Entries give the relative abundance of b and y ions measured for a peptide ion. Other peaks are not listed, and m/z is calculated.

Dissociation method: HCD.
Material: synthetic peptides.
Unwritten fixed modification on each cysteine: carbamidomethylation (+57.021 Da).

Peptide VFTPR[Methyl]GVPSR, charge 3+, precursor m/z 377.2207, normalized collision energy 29
175.119 = 150 <y(1)>;
247.144 = 60 <b(2)>;
359.204 = 80 <y(3)>;
391.735 = 230 <y(7)²⁺>;
442.259 = 650 <y(8)²⁺>;
515.294 = 150 <y(5)>;
515.793 = 1000 <y(9)²⁺>;
672.383 = 40 <b(6)>

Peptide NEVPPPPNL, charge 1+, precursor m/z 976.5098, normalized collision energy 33
244.093 = 40 <b(2)>;
246.145 = 10 <y(2)>;
343.161 = 30 <b(3)>;
343.198 = 100 <y(3)>;
440.250 = 680 <y(4)>;
537.303 = 430 <y(5)>;
634.356 = 1000 <y(6)>

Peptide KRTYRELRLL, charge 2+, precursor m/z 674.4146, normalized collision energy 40
132.102 = 145 <y(1)>;
245.186 = 226 <y(2)>;
285.203 = 290 <b(2)>;
401.287 = 387 <y(3)>;
417.733 = 97 <b(6)²⁺>;
474.275 = 97 <b(7)²⁺>;
514.371 = 1000 <y(4)>;
532.317 = 81 <y(8)²⁺>;
549.314 = 81 <b(4)>;
552.325 = 516 <b(8)²⁺>;
608.867 = 290 <b(9)²⁺>;
610.367 = 97 <y(9)²⁺>;
643.414 = 387 <y(5)>;
705.415 = 129 <b(5)>;
947.542 = 97 <b(7)>;
1063.626 = 145 <y(8)>

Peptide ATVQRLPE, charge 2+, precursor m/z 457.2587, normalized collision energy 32
148.060 = 10 <y(1)>;
173.092 = 240 <b(2)>;
245.113 = 680 <y(2)>;
278.664 = 40 <b(5)²⁺>;
358.197 = 40 <y(3)>;
371.216 = 80 <y(6)²⁺>;
514.298 = 300 <y(4)>;
556.320 = 350 <b(5)>;
642.357 = 1000 <y(5)>;
669.404 = 190 <b(6)>;
741.425 = 930 <y(6)>;
842.473 = 90 <y(7)>

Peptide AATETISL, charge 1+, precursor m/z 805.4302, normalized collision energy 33
132.102 = 65 <y(1)>;
143.081 = 226 <b(2)>;
219.134 = 581 <y(2)>;
244.129 = 742 <b(3)>;
332.218 = 65 <y(3)>;
373.172 = 484 <b(4)>;
474.219 = 1000 <b(5)>;
587.304 = 226 <b(6)>;
674.336 = 97 <b(7)>

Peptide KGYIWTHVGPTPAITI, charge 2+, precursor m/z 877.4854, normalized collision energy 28
186.124 = 20 <b(2)>;
233.150 = 170 <y(2)>;
346.234 = 30 <y(3)>;
349.187 = 40 <b(3)>;
462.271 = 90 <b(4)>;
514.324 = 220 <y(5)>;
521.777 = 30 <b(9)²⁺>;
620.827 = 150 <b(11)²⁺>;
648.350 = 60 <b(5)>;
669.354 = 20 <b(12)²⁺>;
704.872 = 1000 <b(13)²⁺>;
749.398 = 50 <b(6)>;
761.414 = 640 <b(14)²⁺>;
769.445 = 70 <y(8)>;
811.938 = 200 <b(15)²⁺>;
886.457 = 90 <b(7)>;
985.525 = 200 <b(8)>;
1005.573 = 40 <y(10)>;
1042.547 = 70 <b(9)>;
1106.620 = 40 <y(11)>;
1240.647 = 130 <b(11)>;
1292.700 = 40 <y(12)>;
1408.737 = 30 <b(13)>;
1521.821 = 20 <b(14)>

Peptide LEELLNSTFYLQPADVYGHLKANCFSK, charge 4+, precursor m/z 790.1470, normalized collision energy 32
147.113 = 20 <y(1)>;
234.145 = 40 <y(2)>;
243.134 = 140 <b(2)>;
372.177 = 110 <b(3)>;
381.213 = 20 <y(3)>;
485.261 = 70 <b(4)>;
541.244 = 30 <y(4)>;
552.785 = 10 <y(9)²⁺>;
569.615 = 150 <y(15)³⁺>;
581.295 = 30 <y(10)²⁺>;
598.345 = 50 <b(5)>;
612.302 = 10 <y(16)³⁺>;
655.287 = 30 <y(5)>;
662.827 = 60 <y(11)²⁺>;
712.361 = 110 <y(12)²⁺>;
726.324 = 80 <y(6)>;
769.875 = 90 <y(13)²⁺>;
799.420 = 10 <b(7)>;
805.393 = 90 <y(14)²⁺>;
853.920 = 1000 <y(15)²⁺>;
854.419 = 990 <y(7)>;
917.949 = 40 <y(16)²⁺>;
967.503 = 50 <y(8)>;
974.491 = 60 <y(17)²⁺>;
975.481 = 40 <b(25)³⁺>;
1047.536 = 50 <b(9)>;
1056.023 = 40 <y(18)²⁺>;
1104.562 = 30 <y(9)>;
1129.557 = 20 <y(19)²⁺>;
1161.583 = 60 <y(10)>;
1210.599 = 30 <b(10)>;
1324.647 = 50 <y(11)>;
1423.715 = 10 <y(12)>;
1706.832 = 20 <y(15)>

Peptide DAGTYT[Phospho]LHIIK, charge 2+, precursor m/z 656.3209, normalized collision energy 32
147.113 = 880 <y(1)>;
187.071 = 1000 <b(2)>;
244.093 = 580 <b(3)>;
260.197 = 660 <y(2)>;
345.140 = 350 <b(4)>;
373.281 = 470 <y(3)>;
484.254 = 100 <y(7)²⁺>;
510.340 = 730 <y(4)>;
534.778 = 70 <y(8)²⁺>;
563.289 = 220 <y(9)²⁺>;
623.424 = 520 <y(5)>;
804.438 = 170 <y(6)>;
939.361 = 140 <b(8)>;
967.501 = 320 <y(7)>;
1052.445 = 90 <b(9)>;
1068.549 = 150 <y(8)>;
1125.570 = 270 <y(9)>;
1165.529 = 60 <b(10)>